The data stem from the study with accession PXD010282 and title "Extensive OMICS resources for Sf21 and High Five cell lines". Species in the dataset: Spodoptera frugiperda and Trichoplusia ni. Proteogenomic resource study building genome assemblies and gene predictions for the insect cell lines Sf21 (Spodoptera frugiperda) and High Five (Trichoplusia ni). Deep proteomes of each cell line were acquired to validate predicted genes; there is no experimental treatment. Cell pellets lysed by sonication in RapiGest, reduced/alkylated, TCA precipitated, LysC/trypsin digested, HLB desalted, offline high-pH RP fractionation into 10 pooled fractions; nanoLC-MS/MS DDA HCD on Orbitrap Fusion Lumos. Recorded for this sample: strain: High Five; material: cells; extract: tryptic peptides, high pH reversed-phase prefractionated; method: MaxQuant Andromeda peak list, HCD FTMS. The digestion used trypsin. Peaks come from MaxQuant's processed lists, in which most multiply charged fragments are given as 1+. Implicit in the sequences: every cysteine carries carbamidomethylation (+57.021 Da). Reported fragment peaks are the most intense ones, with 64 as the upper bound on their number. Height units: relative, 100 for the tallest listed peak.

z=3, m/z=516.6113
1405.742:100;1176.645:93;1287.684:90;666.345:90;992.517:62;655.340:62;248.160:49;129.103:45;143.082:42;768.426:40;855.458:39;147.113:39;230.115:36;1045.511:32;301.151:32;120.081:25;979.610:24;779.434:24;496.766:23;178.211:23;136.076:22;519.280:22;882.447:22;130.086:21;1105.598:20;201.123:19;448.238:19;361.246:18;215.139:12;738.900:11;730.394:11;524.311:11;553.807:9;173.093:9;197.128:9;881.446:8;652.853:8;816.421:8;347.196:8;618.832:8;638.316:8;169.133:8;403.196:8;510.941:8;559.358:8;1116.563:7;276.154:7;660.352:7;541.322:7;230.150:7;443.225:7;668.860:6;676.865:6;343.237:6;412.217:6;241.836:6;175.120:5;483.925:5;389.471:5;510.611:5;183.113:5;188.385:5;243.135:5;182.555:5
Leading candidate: AATQALHW(diox)LYITK [highly likely]
PTMs: dioxidation on W8 | Elemental formula: C72H110N18O20 | Precursor error: -1.5 ppm | Explained intensity: 60% | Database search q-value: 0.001 | Protein match: ATP-dependent RNA helicase DHX30-like (LOC113499703, A0A7E5W767) | Taxon: Trichoplusia ni | Observed mass: 1546.812 Da | Stretches of unproven order: W8-L9
Ions assigned: 147.113 [y1], 248.160 [y2], 361.246 [y3], 524.311 [y4], 855.458 [y6], 992.517 [y7], 496.766 [y7(2+)], 1105.598 [y8], 1176.645 [y9], 652.853 [y10(2+)], 1405.742 [y11], 738.900 [y12(2+)], 143.082 [b2], 443.225 [b5], 129.103 [y1-H2O], 130.086 [y1-NH3], 230.150 [y2-H2O], 343.237 [y3-H2O], 1287.684 [y10-NH3], 730.394 [y12-NH3(2+)], 510.611 [parent-H2O(3+)], 510.941 [parent-NH3(3+)], 173.093 [int AT], 197.128 [int IT-H2O], 215.139 [int IT], 230.115 [int TQ], 301.151 [int ATQ], 136.076 [imm. Y]